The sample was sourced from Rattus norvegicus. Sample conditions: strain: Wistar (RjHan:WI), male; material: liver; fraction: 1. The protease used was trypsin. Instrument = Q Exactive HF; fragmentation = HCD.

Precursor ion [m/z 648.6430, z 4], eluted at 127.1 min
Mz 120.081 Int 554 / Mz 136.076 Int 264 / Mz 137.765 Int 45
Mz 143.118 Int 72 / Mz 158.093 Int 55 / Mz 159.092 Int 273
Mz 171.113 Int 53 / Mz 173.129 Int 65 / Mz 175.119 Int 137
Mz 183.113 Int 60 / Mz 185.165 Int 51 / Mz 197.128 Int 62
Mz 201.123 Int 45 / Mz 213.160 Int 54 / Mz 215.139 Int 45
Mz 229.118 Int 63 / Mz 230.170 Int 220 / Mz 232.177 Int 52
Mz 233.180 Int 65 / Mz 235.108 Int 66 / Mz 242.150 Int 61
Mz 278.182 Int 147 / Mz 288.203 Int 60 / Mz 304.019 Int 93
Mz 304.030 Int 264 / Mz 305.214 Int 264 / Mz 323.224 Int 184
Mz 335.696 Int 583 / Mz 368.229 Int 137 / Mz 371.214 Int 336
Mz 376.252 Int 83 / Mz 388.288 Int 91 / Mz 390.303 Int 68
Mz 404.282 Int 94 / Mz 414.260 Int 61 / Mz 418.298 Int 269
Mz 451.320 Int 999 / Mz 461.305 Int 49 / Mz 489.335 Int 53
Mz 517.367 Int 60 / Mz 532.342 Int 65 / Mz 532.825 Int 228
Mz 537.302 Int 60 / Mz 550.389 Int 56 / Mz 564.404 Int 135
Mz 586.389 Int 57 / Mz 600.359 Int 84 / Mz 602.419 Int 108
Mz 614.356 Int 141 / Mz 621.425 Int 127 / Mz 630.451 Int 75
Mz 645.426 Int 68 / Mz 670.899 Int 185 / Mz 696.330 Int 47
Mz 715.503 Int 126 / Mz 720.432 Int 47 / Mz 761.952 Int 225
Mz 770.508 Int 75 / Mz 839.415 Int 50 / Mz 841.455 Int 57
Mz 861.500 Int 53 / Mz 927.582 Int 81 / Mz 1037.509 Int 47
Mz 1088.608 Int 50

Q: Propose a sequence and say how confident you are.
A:
1. [TMTpro]-ALLLPDHYLVTVMLSGIK[TMTpro] [very strong, 99%]

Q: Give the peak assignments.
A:
- 451.320: y1
- 305.214: cleaved tag
- 136.076: immonium Y
- 532.825: b7²⁺
- 761.952: b11-H2O²⁺
- 670.899: b9²⁺
- 614.356: b8²⁺
- 564.404: y2
- 621.425: y3
- 715.503: b4
- 602.419: b3
- 376.252: b1
- 927.582: b6
- 489.335: b2
- 720.432: b10²⁺

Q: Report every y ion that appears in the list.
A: y1, y2 and y3.

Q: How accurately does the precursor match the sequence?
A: Using the theoretical m/z of 648.6427, one obtains an error of +0.4 ppm.